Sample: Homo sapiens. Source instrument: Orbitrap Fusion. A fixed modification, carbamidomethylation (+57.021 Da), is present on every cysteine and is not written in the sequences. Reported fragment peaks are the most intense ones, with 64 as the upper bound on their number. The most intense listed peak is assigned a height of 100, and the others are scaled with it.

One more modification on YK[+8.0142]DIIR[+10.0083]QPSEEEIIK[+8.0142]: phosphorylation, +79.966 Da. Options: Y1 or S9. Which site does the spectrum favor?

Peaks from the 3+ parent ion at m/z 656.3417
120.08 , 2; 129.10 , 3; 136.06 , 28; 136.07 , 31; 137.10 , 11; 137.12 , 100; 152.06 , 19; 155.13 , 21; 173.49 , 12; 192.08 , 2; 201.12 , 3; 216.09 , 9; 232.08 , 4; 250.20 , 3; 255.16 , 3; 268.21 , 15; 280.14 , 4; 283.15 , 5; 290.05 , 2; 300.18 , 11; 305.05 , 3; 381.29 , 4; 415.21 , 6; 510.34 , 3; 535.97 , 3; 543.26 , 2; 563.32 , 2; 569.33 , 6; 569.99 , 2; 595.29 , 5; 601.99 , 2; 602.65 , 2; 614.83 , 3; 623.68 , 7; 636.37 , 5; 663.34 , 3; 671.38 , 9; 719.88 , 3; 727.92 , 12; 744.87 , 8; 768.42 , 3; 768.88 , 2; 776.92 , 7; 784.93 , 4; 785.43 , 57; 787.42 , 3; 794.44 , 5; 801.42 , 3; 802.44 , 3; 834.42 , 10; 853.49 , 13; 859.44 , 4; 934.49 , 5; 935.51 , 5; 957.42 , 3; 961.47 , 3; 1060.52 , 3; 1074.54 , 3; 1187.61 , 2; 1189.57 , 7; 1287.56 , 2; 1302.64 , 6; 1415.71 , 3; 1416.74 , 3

The answer is S9, corresponding to YK[+8.0142]DIIR[+10.0083]QPS[+79.9663]EEEIIK[+8.0142]. A modification at S9 accounts for b2 at 300.18, b3 at 415.21 and y13^2 at 834.42, whereas one at Y1 does not.

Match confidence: 0.99
Peak annotations:
ion	m/z
imm Y	136.07
y1-H2O	137.12
y1	155.13
y2-H2O	250.20
y2	268.21
b2-NH3	283.15
b2	300.18
y3	381.29
b3	415.21
y4	510.34
y14^3	601.99
y10-H3PO4^2	614.83
precursor-H3PO4^3	623.68
y11-H3PO4^2	671.38
y12-H3PO4^2	727.92
b12-H3PO4^2	744.87
y6	768.42
y13-H3PO4^2	785.43
b13-H3PO4^2	801.42
y13^2	834.42
y14-H3PO4^2	853.49
y8-H3PO4	934.49